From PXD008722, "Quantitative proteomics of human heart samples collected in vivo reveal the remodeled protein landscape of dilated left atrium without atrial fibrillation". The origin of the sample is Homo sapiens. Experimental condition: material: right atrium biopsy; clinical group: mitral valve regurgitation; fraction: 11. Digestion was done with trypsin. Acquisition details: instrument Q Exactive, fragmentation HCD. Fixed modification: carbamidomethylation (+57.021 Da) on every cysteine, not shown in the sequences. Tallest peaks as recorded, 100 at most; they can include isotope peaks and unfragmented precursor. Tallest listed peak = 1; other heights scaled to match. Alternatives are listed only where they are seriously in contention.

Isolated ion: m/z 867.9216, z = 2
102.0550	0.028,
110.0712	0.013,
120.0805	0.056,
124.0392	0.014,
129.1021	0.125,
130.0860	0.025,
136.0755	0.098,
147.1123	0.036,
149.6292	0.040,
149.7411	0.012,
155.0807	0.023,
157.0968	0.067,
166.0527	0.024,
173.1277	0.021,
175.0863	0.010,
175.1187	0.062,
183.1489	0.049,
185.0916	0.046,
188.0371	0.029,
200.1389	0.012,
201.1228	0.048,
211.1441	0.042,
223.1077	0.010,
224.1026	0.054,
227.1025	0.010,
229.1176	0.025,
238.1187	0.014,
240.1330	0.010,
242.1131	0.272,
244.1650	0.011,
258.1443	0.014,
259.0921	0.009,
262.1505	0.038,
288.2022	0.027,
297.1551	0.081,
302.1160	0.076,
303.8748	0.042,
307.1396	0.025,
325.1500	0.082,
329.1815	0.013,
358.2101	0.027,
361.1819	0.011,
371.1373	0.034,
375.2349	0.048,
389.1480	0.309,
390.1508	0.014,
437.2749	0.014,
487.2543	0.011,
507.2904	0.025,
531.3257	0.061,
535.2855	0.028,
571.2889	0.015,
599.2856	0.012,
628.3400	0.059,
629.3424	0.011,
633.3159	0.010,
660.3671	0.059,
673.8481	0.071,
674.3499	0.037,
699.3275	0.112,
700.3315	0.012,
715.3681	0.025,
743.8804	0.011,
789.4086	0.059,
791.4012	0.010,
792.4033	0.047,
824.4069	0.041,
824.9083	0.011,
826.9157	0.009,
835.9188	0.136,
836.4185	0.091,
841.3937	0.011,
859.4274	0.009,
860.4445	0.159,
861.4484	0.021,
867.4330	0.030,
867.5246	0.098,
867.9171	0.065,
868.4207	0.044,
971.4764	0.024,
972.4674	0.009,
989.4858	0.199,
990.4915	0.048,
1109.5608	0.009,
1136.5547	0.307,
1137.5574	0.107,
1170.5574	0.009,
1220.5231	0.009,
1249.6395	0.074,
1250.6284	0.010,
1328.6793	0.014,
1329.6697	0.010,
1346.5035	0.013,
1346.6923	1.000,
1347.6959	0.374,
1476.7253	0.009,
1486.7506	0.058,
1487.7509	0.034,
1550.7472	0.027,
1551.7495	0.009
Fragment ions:
y1+ +R: 175.1187
y2+ +S: 262.1505
y3+ +L: 375.2349
y5+ +GV: 531.3257
y6+ +E: 660.3671
y7+ +E: 789.4086
y8+ +A: 860.4445
y9+ +E: 989.4858
y10+ +F: 1136.5547
y11+ +L: 1249.6395
y12+ +P: 1346.6923
y12++: 673.8481
y14+ +GM(ox): 1550.7472
y15++ +P: 824.4069
b2+ +SP: 185.0916
b3+ +G: 242.1131
b4+ +M(ox): 389.1480
b6+ +PL: 599.2856
y3-NH3+: 358.2101
y9-H2O+: 971.4764
y9-NH3+: 972.4674
y12-H2O+: 1328.6793
y14-CH4SO+: 1486.7506
y15-CH4SO++: 792.4033
b3-H2O+: 224.1026
b4-CH4SO+: 325.1500
b4-H2O+: 371.1373
b6-CH4SO+: 535.2855
a2+: 157.0968
a6+: 571.2889
parent-CH4SO++: 835.9188
parent++: 867.9171
internal-PG: 155.0807
internal-LS-CO: 173.1277
internal-PL-CO: 183.1489
internal-LS: 201.1228
internal-PL: 211.1441
internal-EE: 259.0921
internal-PGM(ox): 302.1160
internal-PLFE: 487.2543
immonium E: 102.0550
immonium F: 120.0805
b4+ isotope: 390.1508
y12++ isotope: 674.3499
y15++ isotope: 824.9083
parent-CH4SO++ isotope: 836.4185
y8+ isotope: 861.4484
parent++ isotope: 868.4207
y9+ isotope: 990.4915
y10+ isotope: 1137.5574
y12+ isotope: 1347.6959
y14-CH4SO+ isotope: 1487.7509
y14+ isotope: 1551.7495
Shortlist:
  SPGM(ox)PLFEAEEGVLSR | 99%
Mods: oxidation on M4
Chemical formula: C75H119N19O26S
Theoretical neutral mass: 1733.8294 Da
Precursor error: -0.5 ppm
Matched intensity: 79%
Backbone bonds with an ion: 14 of 15
Protein match: Cardiomyopathy-associated protein 5 (CMYA5, Q8N3K9)
Position in protein: 3152-3167
Protein's organism: Homo sapiens
Stretches of unproven order: G12-V13